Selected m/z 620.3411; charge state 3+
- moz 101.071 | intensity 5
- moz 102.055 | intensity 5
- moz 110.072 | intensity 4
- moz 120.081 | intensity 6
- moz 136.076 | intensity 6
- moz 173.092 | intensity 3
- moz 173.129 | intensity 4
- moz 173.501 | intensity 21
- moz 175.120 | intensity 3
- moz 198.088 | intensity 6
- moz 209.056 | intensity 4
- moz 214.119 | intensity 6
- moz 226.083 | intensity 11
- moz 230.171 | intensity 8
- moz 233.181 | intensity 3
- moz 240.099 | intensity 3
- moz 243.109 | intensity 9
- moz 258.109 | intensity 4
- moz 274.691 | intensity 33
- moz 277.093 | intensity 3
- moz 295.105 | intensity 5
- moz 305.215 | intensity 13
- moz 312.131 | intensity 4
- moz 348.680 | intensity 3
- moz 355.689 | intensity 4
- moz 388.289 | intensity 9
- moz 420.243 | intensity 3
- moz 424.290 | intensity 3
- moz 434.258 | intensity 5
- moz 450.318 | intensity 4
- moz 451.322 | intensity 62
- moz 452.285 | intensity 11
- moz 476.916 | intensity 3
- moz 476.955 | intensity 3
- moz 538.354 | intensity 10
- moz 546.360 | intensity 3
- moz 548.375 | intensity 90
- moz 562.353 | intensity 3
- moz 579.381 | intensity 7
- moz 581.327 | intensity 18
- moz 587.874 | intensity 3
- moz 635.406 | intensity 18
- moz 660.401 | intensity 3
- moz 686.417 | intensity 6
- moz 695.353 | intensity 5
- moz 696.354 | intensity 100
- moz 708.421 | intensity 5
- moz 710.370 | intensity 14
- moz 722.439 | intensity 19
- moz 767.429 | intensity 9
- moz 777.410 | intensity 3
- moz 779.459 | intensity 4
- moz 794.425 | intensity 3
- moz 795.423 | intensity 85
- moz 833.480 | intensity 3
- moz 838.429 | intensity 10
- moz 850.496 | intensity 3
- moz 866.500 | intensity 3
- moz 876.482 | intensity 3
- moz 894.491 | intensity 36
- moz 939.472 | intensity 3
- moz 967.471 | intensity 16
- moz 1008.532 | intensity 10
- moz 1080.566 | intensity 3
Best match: [TMTpro]-EFEQELAEQK[TMTpro] 0.99
Modifications: a TMTpro tag on the N-terminus and a TMTpro tag on K10
Formula: C70[13C]14H133N15[15N]4O27
Theoretical neutral mass: 1857.9969 Da
Cleavages seen: 9 of 9
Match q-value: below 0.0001
Organism: Mus musculus
Order taken from the database: none
Fragment matches:
mz,ion
101.07,immonium Q
102.06,immonium E
120.08,immonium F
305.22,whole tag
434.26,b1
451.32,y1
562.35,y2-NH3
579.38,y2
581.33,b2
708.42,y3
710.37,b3
779.46,y4
838.43,b4
939.47,a5
967.47,b5
Likely co-fragmented peptide: [TMTpro]-FEDVVNQSSPK[TMTpro] (3+), giving y2 548.38, y3 635.41, b3 696.35, y4 722.44, b4 795.42, y5 850.50, b5 894.49, b6 1008.53

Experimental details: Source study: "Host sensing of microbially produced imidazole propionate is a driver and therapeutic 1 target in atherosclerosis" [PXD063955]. The sample is from Mus musculus. Digestion protease: trypsin. How were the spectra acquired? On Orbitrap Fusion, using HCD.